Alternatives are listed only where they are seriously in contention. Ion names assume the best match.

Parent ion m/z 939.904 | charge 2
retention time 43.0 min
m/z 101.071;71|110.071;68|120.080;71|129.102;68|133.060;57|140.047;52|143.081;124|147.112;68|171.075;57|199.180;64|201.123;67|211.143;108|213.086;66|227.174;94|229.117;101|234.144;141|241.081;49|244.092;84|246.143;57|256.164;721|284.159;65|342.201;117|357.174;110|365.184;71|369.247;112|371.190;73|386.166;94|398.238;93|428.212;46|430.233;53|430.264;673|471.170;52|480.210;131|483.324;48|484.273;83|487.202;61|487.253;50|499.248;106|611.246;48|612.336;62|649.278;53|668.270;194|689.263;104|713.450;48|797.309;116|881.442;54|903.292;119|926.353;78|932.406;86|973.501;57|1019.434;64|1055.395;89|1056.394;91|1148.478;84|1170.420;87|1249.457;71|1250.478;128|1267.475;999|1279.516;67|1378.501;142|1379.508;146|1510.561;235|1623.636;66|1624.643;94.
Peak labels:
101.071,Imm-Q
129.102,y1-H2O
143.081,b2
147.112,y1
199.180,int IL-CO
201.123,int LD-CO
213.086,int PD
227.174,int IL
229.117,int LD
234.144,y2
244.092,int DQ
256.164,b3
342.201,int ILD
357.174,int LDQ
365.184,y3
369.247,b4
471.170,int PDEE
480.210,y4
484.273,b5
611.246,y5
612.336,b6
668.270,y6
689.263,y12-H2O 2+
797.309,y7
926.353,y8
1055.395,y9
1056.394,y9 M+1
1170.420,y10
1249.457,y11-H2O
1267.475,y11
1378.501,y12-NH3
1379.508,y12-NH3 M+1
1510.561,y13
1623.636,y14
1624.643,y14 M+1
Top hit: AAILDQPDEEEGMDMSK (confidence 0.99)
Calculated mass: 1877.8023 Da
Share of listed intensity explained: 65%
Neutral mass: 1877.793 Da
Order taken from the database: none

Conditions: organism=Actinia fragacea. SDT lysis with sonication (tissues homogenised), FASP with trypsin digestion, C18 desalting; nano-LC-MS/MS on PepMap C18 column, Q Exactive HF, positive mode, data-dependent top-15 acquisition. Sample details: extract: SDT buffer protein extract, trypsin digest. The protease here was trypsin. Acquisition was done on Q Exactive HF.